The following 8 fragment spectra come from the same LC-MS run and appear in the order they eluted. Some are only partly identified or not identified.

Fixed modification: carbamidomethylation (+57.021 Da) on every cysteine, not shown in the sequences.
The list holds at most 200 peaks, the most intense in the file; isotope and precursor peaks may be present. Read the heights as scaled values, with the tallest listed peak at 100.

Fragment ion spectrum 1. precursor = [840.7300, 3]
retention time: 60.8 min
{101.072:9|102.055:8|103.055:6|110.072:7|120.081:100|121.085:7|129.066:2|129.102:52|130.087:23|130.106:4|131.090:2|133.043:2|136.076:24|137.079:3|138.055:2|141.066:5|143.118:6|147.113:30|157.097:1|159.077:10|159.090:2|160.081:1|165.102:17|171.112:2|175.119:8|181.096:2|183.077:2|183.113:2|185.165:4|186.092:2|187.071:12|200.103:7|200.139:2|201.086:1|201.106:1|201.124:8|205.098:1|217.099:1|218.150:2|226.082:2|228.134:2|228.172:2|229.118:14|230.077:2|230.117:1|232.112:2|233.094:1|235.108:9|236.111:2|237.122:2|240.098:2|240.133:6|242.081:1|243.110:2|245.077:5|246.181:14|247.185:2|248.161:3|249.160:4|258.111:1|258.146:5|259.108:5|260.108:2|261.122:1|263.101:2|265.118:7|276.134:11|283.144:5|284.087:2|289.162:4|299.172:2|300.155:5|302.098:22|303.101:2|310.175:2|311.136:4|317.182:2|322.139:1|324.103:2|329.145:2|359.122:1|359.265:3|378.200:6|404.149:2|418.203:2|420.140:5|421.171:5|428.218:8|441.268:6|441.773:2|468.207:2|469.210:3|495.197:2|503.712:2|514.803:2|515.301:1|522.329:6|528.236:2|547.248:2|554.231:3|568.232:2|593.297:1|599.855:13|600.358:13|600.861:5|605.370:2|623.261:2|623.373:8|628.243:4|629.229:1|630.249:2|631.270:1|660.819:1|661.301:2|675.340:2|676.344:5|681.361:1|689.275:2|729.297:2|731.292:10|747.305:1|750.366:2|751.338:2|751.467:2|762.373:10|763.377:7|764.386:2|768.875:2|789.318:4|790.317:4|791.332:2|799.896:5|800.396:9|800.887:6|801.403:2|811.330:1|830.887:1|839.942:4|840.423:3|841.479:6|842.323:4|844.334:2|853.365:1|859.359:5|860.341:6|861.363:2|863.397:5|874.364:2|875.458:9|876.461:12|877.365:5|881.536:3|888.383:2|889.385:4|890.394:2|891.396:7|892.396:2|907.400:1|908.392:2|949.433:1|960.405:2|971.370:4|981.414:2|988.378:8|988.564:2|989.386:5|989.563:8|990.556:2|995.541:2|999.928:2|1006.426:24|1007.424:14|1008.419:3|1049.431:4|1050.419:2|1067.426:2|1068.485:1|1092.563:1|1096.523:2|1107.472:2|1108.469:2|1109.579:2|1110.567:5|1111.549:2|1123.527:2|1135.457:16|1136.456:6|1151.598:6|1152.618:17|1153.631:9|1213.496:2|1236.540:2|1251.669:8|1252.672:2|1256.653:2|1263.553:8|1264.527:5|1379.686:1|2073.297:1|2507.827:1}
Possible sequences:
1) FQNDRTEDEQFNDEKTYLVK picked at isotope +1 [90%]
PTMs: none | Chemical formula: C109H163N29O40 | Intensity explained: 41% | Residues the ladder does not order: F1-Q2, N3-R5, T6-E7, D13-E14
Peak assignments: y1 = 147.113 | y2 = 246.181 | y3 = 359.265 | y4 = 522.329 | y5 = 623.373 | y6 = 751.467 | y8 = 995.541 | y9 = 1109.579 | y10 = 1256.653 | b2 = 276.134 | b5 = 661.301 | b7 = 891.396 | b8 = 1006.426 | b8 2+ = 503.712 | b9 = 1135.457 | b9 2+ = 568.232 | y1-H2O = 129.102 | y1-NH3 = 130.087 | y2-H2O = 228.172 | y5-H2O = 605.370 | y9-NH3 = 1092.563 | b2-NH3 = 259.108 | b7-NH3 = 874.364 | b8-NH3 2+ = 495.197 | b10-H2O 2+ = 623.261 | b13-H2O 2+ = 811.330 | a7 = 863.397 | a9 = 1107.472 | int. TYL = 378.200 | immonium Q = 101.072 | immonium E = 102.055 | immonium F = 120.081 | immonium Y = 136.076 | immonium F isotope = 121.085 | y1-H2O isotope = 130.106 | y1-NH3 isotope = 131.090 | immonium Y isotope = 137.079 | y2 isotope = 247.185 | b2-NH3 isotope = 260.108 | b7 isotope = 892.396 | b8 isotope = 1007.424 | b8 2nd isotope = 1008.419 | a9 isotope = 1108.469 | b9 isotope = 1136.456

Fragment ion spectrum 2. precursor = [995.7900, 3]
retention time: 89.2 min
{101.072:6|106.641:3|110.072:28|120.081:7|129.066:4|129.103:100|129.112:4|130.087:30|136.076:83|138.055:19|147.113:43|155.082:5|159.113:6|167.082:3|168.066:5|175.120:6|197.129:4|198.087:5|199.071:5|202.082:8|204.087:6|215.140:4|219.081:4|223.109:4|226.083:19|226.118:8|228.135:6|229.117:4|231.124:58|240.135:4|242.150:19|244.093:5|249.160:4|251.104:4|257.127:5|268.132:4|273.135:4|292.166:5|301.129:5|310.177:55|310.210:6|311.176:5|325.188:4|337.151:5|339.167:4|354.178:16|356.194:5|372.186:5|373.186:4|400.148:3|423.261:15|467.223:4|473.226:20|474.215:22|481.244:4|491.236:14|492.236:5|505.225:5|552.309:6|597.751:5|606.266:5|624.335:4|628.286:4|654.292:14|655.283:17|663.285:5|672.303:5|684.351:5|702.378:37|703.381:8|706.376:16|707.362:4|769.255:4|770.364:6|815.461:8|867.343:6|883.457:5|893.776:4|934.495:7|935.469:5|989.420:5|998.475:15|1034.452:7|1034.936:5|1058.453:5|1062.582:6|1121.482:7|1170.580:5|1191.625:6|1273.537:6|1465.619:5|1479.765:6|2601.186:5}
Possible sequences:
1) QDKHYGYNSYSVSNSEKDIM[Oxidation]AEIYK [90%]
PTMs: oxidation on M20 | Chemical formula: C130H193N33O46S | Intensity explained: 57% | Residues the ladder does not order: Q1-D2, H4-Y5, G6-K17, M20-A21
Peak assignments: y1 = 147.113 | y2 = 310.177 | y3 = 423.261 | y4 = 552.309 | y6 = 770.364 | y7 = 883.457 | y8 = 998.475 | b2 = 244.093 | b3 = 372.186 | b5 = 672.303 | y1-H2O = 129.103 | y1-NH3 = 130.087 | y2-H2O = 292.166 | y6-CH4SO = 706.376 | y9-CH4SO = 1062.582 | y10-CH4SO = 1191.625 | b2-H2O = 226.083 | b3-H2O = 354.178 | b4-H2O = 491.236 | b5-H2O = 654.292 | b5-NH3 = 655.283 | b8-NH3 = 989.420 | b11-H2O 2+ = 663.285 | b22-NH3 2+ = 1273.537 | a1 = 101.072 | int. NS = 202.082 | int. M[Oxidation]A = 219.081 | int. SY-CO = 223.109 | int. DI = 229.117 | int. SY = 251.104 | int. HY-CO = 273.135 | int. HY = 301.129 | immonium H = 110.072 | immonium Y = 136.076 | b4-H2O isotope = 492.236

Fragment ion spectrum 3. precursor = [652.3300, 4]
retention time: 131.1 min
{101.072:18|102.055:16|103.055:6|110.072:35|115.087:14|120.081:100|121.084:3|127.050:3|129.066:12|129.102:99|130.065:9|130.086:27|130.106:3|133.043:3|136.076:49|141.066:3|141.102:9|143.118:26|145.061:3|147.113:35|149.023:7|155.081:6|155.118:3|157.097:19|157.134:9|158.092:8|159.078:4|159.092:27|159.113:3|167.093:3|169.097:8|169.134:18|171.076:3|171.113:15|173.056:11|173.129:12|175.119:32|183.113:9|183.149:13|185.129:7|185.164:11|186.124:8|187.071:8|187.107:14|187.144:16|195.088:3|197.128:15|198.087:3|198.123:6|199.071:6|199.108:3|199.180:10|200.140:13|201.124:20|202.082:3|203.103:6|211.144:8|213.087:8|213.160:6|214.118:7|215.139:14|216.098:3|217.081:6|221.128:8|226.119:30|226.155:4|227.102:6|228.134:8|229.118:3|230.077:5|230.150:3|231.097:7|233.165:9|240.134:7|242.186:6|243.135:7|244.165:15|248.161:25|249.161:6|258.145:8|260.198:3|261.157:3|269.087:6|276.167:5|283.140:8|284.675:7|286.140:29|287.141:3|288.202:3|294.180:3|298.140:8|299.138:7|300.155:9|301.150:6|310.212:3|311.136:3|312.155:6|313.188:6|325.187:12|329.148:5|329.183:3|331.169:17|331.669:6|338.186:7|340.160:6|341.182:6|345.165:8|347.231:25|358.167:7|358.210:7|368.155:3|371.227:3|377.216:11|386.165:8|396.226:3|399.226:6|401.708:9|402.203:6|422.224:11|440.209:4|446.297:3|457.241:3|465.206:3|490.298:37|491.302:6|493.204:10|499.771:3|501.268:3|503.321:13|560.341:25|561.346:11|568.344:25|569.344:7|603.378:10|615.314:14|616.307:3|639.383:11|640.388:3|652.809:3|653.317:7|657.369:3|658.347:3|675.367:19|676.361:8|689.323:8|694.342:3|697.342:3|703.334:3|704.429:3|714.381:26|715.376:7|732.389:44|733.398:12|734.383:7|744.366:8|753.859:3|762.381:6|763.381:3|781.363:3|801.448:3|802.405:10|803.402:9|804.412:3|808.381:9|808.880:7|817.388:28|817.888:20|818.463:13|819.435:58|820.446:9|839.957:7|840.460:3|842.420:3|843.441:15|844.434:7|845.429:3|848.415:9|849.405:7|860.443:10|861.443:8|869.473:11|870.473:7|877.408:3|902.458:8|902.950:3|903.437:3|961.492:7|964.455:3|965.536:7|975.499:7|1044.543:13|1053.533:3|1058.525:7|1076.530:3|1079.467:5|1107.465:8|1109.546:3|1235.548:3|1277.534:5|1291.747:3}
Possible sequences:
1) VGELKDDDFERISELGAGN[Deamidated]GGVVTK [99%]
PTMs: deamidation on N19 | Chemical formula: C111H180N30O42 | Intensity explained: 34% | Residues the ladder does not order: V1-G2, K5-E14, G16-A17
Peak assignments: y1 = 147.113 | y2 = 248.161 | y3 = 347.231 | y4 = 446.297 | y5 = 503.321 | y6 = 560.341 | y7 = 675.367 | y7 2+ = 338.186 | y8 = 732.389 | y10 = 860.443 | b2 = 157.097 | b3 = 286.140 | b4 = 399.226 | b14 2+ = 817.388 | y1-NH3 = 130.086 | y2-H2O = 230.150 | y4-NH3 2+ = 215.139 | y7-NH3 = 658.347 | y7-H2O 2+ = 329.183 | y8-H2O = 714.381 | b14-H2O 2+ = 808.381 | a2 = 129.102 | a3 = 258.145 | a4 = 371.227 | int. GGV = 214.118 | int. GN[Deamidated]G = 230.077 | int. GEL = 300.155 | int. GGVV = 313.188 | int. N[Deamidated]GGV = 329.148 | immonium E = 102.055 | immonium F = 120.081 | immonium F isotope = 121.084 | a2 isotope = 130.106 | b3 isotope = 287.141 | y6 isotope = 561.346 | y8 isotope = 733.398 | b14-H2O 2+ isotope = 808.880 | b14 2+ isotope = 817.888 | y10 isotope = 861.443

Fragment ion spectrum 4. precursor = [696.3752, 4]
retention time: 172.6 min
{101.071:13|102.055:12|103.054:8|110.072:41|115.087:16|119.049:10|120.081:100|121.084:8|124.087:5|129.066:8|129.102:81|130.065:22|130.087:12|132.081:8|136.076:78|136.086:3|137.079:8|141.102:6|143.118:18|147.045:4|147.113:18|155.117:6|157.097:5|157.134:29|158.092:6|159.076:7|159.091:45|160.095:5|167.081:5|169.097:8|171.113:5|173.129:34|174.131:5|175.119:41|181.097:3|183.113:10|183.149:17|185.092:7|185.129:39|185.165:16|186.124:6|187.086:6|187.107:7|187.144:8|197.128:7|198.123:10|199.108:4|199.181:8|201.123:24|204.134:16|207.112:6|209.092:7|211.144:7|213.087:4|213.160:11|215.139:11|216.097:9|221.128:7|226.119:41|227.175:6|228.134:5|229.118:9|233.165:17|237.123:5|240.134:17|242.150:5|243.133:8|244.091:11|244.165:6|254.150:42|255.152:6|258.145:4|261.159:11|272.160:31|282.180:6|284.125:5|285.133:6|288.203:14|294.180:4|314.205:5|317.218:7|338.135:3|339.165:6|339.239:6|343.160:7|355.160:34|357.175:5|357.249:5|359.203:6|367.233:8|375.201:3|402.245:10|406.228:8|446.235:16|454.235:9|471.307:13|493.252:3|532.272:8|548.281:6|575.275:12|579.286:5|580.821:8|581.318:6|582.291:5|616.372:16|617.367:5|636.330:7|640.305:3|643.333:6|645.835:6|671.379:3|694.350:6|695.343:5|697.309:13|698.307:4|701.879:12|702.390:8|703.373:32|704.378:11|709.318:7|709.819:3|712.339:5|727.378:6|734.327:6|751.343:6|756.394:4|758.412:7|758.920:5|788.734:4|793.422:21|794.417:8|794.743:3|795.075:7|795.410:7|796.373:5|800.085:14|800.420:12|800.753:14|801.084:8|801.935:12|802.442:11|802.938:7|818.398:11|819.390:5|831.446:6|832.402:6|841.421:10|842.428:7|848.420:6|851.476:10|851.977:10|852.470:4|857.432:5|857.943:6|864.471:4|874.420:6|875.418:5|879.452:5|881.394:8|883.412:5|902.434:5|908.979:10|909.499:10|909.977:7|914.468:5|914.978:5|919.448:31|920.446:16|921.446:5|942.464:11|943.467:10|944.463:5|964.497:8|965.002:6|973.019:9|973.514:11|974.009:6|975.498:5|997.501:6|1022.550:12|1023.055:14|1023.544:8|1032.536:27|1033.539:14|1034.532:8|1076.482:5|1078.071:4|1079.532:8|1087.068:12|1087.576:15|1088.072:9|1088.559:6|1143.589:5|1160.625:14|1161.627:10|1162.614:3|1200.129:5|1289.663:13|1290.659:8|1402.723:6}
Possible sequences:
1) IASLPQEVQDVSLLEKITDKEAAER [99%]
PTMs: none | Chemical formula: C120H204N32O43 | Intensity explained: 37% | Residues the ladder does not order: I1-A2, P5-Q6, A23-E24
Peak assignments: y1 = 175.119 | y3 = 375.201 | y4 = 446.235 | y5 = 575.275 | y6 = 703.373 | y7 = 818.398 | y8 = 919.448 | y9 = 1032.536 | y10 = 1160.625 | y10 2+ = 580.821 | y11 = 1289.663 | y12 2+ = 701.879 | y13 2+ = 758.412 | y14 2+ = 801.935 | y15 2+ = 851.476 | y16 2+ = 908.979 | y17 2+ = 973.019 | y18 2+ = 1022.550 | y19 2+ = 1087.068 | y21 3+ = 800.085 | b2 = 185.129 | b3 = 272.160 | y1-NH3 = 158.092 | y10-NH3 = 1143.589 | y11-H2O 2+ = 636.330 | y14-NH3 2+ = 793.422 | y17-NH3 2+ = 964.497 | y19-H2O 2+ = 1078.071 | b3-H2O = 254.150 | b4-H2O = 367.233 | b11-H2O = 1162.614 | a2 = 157.134 | a3 = 244.165 | int. SLL = 314.205 | int. QEV-H2O = 339.165 | int. VQD = 343.160 | int. PQE = 355.160 | int. QEV = 357.175 | int. PQEVQ = 582.291 | int. PQEVQD = 697.309 | immonium Q = 101.071 | immonium E = 102.055 | b3-H2O isotope = 255.152 | y10 2+ isotope = 581.318 | int. PQEVQD isotope = 698.307 | y6 isotope = 704.378 | y13 2+ isotope = 758.920 | y21 3+ isotope = 800.420 | y21 3+ 2nd isotope = 800.753 | y21 3+ 3rd isotope = 801.084 | y14 2+ isotope = 802.442 | y14 2+ 2nd isotope = 802.938 | y15 2+ isotope = 851.977 | y8 isotope = 920.446 | y8 2nd isotope = 921.446 | y17-NH3 2+ isotope = 965.002 | y17 2+ isotope = 973.514 | y17 2+ 2nd isotope = 974.009 | y18 2+ isotope = 1023.055 | y9 isotope = 1033.539 | y19 2+ isotope = 1087.576 | y19 2+ 2nd isotope = 1088.072 | y10 isotope = 1161.627 | y11 isotope = 1290.659

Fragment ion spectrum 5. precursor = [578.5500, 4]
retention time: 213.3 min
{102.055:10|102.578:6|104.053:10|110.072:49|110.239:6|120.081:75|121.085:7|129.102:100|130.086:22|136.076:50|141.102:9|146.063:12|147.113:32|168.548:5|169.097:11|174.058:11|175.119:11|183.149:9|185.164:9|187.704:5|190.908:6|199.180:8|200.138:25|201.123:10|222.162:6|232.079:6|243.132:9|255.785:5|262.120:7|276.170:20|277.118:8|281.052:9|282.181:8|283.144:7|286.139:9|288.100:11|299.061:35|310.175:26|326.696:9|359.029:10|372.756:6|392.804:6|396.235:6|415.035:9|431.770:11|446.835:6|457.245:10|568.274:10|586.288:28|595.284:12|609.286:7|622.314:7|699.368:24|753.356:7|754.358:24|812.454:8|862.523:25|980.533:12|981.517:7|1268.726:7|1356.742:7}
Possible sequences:
1) FKIGDQEFDHLPALLEFYK picked at isotope +1 [90%]
PTMs: none | Chemical formula: C111H160N24O30 | Intensity explained: 60% | Residues the ladder does not order: F1-K2, I3-G4, D5-H10, P12-A13
Peak assignments: y1 = 147.113 | y2 = 310.175 | y3 = 457.245 | y4 = 586.288 | y5 = 699.368 | y6 = 812.454 | y8 = 980.533 | y15 3+ = 622.314 | b2 = 276.170 | b10 2+ = 609.286 | y1-H2O = 129.102 | y1-NH3 = 130.086 | y4-H2O = 568.274 | int. PA-CO = 141.102 | int. PA = 169.097 | int. LE = 243.132 | int. EF = 277.118 | int. LPA = 282.181 | int. IGD = 286.139 | immonium E = 102.055 | immonium H = 110.072 | immonium F = 120.081 | immonium Y = 136.076 | immonium F isotope = 121.085

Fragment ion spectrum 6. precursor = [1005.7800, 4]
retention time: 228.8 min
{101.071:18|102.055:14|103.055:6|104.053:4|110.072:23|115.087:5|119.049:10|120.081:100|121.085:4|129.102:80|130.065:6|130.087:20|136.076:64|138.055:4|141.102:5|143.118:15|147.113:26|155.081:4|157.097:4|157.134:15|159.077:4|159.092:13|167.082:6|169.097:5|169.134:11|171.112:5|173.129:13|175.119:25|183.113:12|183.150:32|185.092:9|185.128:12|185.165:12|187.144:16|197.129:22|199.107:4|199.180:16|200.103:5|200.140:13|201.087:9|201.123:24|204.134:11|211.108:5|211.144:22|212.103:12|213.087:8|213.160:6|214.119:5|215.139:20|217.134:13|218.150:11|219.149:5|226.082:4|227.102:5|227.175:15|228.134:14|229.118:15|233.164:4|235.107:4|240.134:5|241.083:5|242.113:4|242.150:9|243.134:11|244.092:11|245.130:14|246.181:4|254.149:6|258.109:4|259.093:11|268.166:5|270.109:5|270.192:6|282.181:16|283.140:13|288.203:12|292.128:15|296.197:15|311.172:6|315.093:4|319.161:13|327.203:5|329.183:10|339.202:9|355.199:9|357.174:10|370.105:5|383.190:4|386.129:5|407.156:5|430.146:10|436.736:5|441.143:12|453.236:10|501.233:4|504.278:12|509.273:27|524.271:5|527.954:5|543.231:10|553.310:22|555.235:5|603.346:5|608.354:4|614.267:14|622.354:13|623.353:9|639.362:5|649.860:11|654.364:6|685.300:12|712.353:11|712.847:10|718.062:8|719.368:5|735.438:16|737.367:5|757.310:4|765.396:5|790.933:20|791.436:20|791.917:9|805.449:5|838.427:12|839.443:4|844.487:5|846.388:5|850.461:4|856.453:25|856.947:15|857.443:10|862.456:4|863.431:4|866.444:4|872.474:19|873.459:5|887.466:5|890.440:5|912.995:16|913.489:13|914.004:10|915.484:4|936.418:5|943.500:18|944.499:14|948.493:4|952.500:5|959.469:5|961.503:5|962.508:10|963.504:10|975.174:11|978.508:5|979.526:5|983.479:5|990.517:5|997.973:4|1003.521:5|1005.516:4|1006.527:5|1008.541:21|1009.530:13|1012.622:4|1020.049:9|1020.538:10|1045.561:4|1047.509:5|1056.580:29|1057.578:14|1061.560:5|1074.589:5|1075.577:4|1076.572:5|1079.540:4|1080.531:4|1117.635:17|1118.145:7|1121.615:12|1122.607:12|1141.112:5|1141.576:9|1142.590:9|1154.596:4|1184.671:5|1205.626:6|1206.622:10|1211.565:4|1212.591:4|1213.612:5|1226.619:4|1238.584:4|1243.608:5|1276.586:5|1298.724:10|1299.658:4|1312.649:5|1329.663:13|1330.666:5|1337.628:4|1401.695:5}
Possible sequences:
1) RIPADTFAALKNPNAMLVN[Deamidated]LEEPLASTYQDILYQAK [65%]
2) RIPADTFAALKNPNAMLVNLEEPLASTYQDILYQAK picked at isotope +1 [35%]
Peak assignments for the first candidate: y1 = 147.113 | y2 = 218.150 | y4 = 509.273 | y5 = 622.354 | y6 = 735.438 | y7 = 850.461 | y9 = 1141.576 | y11 = 1329.663 | b2 = 270.192 | b5 = 553.310 | b6 = 654.364 | b8 = 872.474 | b8 2+ = 436.736 | b9 = 943.500 | b10 = 1056.580 | b11 = 1184.671 | b12 = 1298.724 | b12 2+ = 649.860 | b15 2+ = 790.933 | b16 2+ = 856.453 | b17 2+ = 912.995 | b19 2+ = 1020.049 | b20 2+ = 1076.572 | b20 3+ = 718.062 | b21 2+ = 1141.112 | b22 2+ = 1205.626 | y1-H2O = 129.102 | y1-NH3 = 130.087 | y2-H2O = 200.140 | y2-NH3 = 201.123 | y3-NH3 = 329.183 | y8-NH3 = 961.503 | y11-NH3 = 1312.649 | b3-H2O 2+ = 175.119 | int. IPA = 282.181 | int. PNA = 283.140 | int. QDI = 357.174 | int. YQD = 407.156 | immonium Q = 101.071 | immonium E = 102.055 | immonium M = 104.053 | immonium F = 120.081 | immonium Y = 136.076 | immonium F isotope = 121.085 | y5 isotope = 623.353 | b15 2+ isotope = 791.436 | b17 2+ isotope = 913.489 | b9 isotope = 944.499 | b10 isotope = 1057.578 | y11 isotope = 1330.666

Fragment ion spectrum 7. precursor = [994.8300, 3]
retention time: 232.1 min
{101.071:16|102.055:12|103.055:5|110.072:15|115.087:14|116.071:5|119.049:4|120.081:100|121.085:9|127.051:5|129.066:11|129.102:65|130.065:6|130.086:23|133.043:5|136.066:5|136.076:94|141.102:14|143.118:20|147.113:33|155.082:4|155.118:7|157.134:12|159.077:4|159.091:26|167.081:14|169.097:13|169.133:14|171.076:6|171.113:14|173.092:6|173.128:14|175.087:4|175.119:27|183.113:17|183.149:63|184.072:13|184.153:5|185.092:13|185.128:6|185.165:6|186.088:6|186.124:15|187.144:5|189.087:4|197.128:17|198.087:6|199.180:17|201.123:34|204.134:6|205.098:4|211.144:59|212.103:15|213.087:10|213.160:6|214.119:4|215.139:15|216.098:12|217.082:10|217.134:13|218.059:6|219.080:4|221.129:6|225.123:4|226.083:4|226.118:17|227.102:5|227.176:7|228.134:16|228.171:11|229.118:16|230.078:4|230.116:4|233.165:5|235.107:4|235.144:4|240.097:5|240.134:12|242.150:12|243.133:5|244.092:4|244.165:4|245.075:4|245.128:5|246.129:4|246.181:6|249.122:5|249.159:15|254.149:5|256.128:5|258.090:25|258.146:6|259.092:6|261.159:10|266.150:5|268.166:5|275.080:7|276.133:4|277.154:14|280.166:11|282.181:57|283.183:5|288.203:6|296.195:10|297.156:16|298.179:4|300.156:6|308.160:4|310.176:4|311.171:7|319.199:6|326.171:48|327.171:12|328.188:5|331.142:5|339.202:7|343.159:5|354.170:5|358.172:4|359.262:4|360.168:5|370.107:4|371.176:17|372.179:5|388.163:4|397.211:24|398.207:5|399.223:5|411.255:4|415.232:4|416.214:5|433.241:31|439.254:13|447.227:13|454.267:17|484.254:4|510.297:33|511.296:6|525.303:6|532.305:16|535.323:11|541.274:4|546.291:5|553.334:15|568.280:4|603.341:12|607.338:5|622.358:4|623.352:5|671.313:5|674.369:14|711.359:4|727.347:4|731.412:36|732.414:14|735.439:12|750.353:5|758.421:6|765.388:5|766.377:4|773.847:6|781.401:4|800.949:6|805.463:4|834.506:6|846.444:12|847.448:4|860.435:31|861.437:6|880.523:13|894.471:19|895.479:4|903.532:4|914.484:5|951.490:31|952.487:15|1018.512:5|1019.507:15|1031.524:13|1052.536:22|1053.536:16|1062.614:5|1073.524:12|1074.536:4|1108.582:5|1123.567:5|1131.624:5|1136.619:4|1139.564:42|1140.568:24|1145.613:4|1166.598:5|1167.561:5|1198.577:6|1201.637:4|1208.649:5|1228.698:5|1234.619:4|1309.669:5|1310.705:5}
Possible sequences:
1) IDDAAPPEKVCLIGCGFSTGYGAAVKTGK [55%]
Peak assignments: y1 = 147.113 | y2 = 204.134 | b2 = 229.118 | b12 = 1309.669 | y1-H2O = 129.102 | y1-NH3 = 130.086 | y2-H2O = 186.124 | b10-H2O = 1018.512 | b10-NH3 = 1019.507 | a2 = 201.123 | immonium E = 102.055 | immonium F = 120.081 | immonium C(cam) = 133.043 | immonium Y = 136.076 | immonium F isotope = 121.085

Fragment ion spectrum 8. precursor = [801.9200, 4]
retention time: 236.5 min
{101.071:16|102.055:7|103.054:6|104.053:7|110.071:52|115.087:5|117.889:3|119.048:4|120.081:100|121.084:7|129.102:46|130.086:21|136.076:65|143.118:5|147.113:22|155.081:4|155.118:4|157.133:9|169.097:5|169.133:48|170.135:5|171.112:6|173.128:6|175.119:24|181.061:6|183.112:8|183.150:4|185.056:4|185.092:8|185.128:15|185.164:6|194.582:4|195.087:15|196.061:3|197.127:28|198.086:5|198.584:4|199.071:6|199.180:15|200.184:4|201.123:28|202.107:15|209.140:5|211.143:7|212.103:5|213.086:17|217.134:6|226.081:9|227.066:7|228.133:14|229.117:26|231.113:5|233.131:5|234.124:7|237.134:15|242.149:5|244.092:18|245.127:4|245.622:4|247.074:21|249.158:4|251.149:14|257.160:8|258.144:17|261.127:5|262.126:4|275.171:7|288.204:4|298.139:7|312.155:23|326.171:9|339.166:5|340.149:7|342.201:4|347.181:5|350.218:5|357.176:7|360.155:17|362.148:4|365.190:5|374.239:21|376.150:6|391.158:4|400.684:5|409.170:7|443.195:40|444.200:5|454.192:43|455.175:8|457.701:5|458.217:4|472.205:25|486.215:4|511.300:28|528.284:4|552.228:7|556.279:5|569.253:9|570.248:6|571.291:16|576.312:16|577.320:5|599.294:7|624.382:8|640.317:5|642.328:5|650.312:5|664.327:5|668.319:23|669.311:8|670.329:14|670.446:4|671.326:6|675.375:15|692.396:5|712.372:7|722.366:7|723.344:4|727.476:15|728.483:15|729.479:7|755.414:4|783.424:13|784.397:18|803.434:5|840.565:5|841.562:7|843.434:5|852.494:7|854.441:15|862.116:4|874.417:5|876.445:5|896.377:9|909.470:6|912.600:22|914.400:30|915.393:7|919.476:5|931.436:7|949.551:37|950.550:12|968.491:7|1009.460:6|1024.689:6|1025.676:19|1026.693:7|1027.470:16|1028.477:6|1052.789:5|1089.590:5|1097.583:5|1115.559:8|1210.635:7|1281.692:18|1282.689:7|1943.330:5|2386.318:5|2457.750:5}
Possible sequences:
1) QDLDPVMDLLALYQGHLANFPDIIHVQK picked at isotope +1 [85%]
2) QDLDPVMDLLALYQ[Deamidated]GHLANFPDIIHVQK [5%]
Either deamidation, or the instrument picked a heavier isotope.
PTMs: none | Chemical formula: C146H227N37O42S | Intensity explained: 65% | Residues the ladder does not order: Q1-D2, M7-D8, L10-L17, N19-F20, D22-I23
Peak assignments for the first candidate: y1 = 147.113 | y2 = 275.171 | y3 = 374.239 | y4 = 511.300 | y5 = 624.382 | y7 = 852.494 | y8 = 949.551 | y10 = 1210.635 | y11 = 1281.692 | b2 = 244.092 | b3 = 357.176 | b4 = 472.205 | b5 = 569.253 | b6 = 668.319 | b8 = 914.400 | b9 = 1027.470 | y1-H2O = 129.102 | y1-NH3 = 130.086 | y2-H2O = 257.160 | y2-NH3 = 258.144 | b2-H2O = 226.081 | b2-NH3 = 227.066 | b3-H2O = 339.166 | b3-NH3 = 340.149 | b4-H2O = 454.192 | b4-NH3 = 455.175 | b5-NH3 = 552.228 | b6-H2O = 650.312 | b8-H2O = 896.377 | b9-H2O = 1009.460 | a1 = 101.071 | int. LA-CO = 157.133 | int. PV-CO = 169.133 | int. DP-CO = 185.092 | int. LA = 185.128 | int. GH = 195.087 | int. PV = 197.127 | int. DL-CO = 201.123 | int. HV-CO = 209.140 | int. DP = 213.086 | int. FP-CO = 217.134 | int. VQ = 228.133 | int. DL = 229.117 | int. HV = 237.134 | int. FP = 245.127 | int. MD = 247.074 | int. HL = 251.149 | int. DPV = 312.155 | int. LDP = 326.171 | int. DLL = 342.201 | int. IHV = 350.218 | int. FPD = 360.155 | int. HVQ = 365.190 | int. DPVM = 443.195 | int. PVMDL = 556.279 | int. PDIIH = 576.312 | immonium M = 104.053 | immonium H = 110.071 | immonium F = 120.081 | immonium Y = 136.076 | immonium F isotope = 121.084 | int. PV-CO isotope = 170.135 | int. DPVM isotope = 444.200 | int. PDIIH isotope = 577.320 | y8 isotope = 950.550 | b9 isotope = 1028.477 | y11 isotope = 1282.689

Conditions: Origin (species): Homo sapiens. Sample details: material: primary fibroblasts; treatment: untreated control; extract: cytoplasmic fraction; method: LC-MS/MS data-dependent, Q Exactive, label-free. Protease for the digest: trypsin. MS2 fragmentation method: HCD.